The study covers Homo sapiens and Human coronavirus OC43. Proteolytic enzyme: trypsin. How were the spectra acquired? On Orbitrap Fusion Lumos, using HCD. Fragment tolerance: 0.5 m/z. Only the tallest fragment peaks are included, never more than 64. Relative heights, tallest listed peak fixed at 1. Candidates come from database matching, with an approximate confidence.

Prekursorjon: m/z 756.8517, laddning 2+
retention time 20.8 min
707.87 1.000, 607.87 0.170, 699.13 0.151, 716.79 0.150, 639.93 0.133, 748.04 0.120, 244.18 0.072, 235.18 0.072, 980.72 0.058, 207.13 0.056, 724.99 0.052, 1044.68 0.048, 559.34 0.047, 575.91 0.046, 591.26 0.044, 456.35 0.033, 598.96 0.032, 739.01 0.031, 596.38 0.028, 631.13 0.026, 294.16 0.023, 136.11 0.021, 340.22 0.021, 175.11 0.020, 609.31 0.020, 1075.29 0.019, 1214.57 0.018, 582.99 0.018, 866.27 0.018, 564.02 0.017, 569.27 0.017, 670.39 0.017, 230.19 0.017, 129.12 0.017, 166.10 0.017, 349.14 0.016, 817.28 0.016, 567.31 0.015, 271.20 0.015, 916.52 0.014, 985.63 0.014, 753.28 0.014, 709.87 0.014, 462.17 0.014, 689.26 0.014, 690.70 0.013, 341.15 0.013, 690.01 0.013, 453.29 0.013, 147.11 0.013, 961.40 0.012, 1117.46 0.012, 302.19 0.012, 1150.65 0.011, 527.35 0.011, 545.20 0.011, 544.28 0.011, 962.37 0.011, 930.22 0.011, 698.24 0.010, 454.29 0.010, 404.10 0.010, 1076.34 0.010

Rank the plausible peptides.
AYPHNLM(ox)TFQM(ox)K (confidence 99%)

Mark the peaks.
- imm Y, 136.11
- a2, 207.13
- b2, 235.18
- y2, 294.16
- y9^2, 591.26
- y10^2, 639.93
- precursor-H2O^2, 748.04
- y8, 1044.68

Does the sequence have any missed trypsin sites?
Zero.

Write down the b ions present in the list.
b2.

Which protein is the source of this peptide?
Translocating chain-associated membrane protein 1 (TRAM1, Q15629, Homo sapiens), residues 155 to 166.

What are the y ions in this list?
y2, y8, y9 and y10.